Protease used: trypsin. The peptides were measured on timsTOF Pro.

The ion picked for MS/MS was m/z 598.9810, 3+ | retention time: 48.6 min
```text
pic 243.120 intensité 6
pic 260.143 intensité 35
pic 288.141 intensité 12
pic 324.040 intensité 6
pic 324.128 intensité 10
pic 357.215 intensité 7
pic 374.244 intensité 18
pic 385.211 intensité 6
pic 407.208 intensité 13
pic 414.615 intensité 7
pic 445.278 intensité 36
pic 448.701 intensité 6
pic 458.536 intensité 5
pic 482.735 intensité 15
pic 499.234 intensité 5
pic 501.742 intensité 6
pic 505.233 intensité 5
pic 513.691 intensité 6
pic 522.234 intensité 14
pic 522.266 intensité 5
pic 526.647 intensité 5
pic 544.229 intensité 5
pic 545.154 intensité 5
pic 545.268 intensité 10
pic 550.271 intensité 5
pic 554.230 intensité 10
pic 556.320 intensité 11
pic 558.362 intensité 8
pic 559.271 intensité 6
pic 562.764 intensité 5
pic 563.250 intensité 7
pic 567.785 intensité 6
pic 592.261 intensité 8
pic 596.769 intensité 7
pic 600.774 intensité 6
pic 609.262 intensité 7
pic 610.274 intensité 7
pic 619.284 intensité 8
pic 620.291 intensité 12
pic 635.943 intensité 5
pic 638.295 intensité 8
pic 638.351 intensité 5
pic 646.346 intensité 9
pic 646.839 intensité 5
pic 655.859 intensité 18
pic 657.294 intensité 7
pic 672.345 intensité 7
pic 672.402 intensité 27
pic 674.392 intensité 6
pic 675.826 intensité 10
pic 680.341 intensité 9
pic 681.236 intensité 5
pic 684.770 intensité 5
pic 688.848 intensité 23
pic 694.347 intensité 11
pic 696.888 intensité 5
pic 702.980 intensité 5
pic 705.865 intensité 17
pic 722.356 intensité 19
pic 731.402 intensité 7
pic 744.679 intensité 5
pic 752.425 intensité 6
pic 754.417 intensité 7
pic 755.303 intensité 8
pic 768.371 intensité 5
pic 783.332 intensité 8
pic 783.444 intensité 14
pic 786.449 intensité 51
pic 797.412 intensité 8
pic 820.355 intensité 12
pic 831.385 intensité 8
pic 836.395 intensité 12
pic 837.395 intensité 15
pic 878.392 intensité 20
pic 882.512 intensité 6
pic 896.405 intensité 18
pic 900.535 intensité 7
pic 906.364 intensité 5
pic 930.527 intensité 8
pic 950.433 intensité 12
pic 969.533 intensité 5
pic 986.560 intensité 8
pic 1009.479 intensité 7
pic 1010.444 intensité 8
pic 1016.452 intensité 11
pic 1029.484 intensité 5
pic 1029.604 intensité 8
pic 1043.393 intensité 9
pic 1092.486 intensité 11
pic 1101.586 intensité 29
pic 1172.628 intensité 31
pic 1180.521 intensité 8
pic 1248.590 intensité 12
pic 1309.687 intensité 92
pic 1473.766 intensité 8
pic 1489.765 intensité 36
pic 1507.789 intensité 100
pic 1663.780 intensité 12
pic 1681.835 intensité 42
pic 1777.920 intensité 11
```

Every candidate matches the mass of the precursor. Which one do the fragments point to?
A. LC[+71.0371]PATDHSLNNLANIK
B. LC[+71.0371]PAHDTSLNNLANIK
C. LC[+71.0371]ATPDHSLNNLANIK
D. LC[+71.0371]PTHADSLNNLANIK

D, sequence LC[+71.0371]PTHADSLNNLANIK.

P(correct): 99%
Peak annotations: 374.244: y3, 445.278: y4, 558.362: y5, 672.402: y6, 786.449: y7, 986.560: y9, 1101.586: y10, 1172.628: y11, 1309.687: y12, 705.865: y13++, 1507.789: y14, 1681.835: y15, 288.141: b2, 694.347: b6, 896.405: b8, 448.701: b8++, 1009.479: b9, 505.233: b9++, 619.284: b11++, 675.826: b12++, 768.371: b14++, 357.215: y3-NH3, 385.211: y7-NH3++, 882.512: y8-NH3, 969.533: y9-NH3, 646.346: y12-H2O++, 646.839: y12-NH3++, 1489.765: y14-H2O, 878.392: b8-H2O, 610.274: b11-H2O++, 260.143: a2, 324.128: internal-HAD, 522.234: internal-PTHAD, 609.262: internal-PTHADS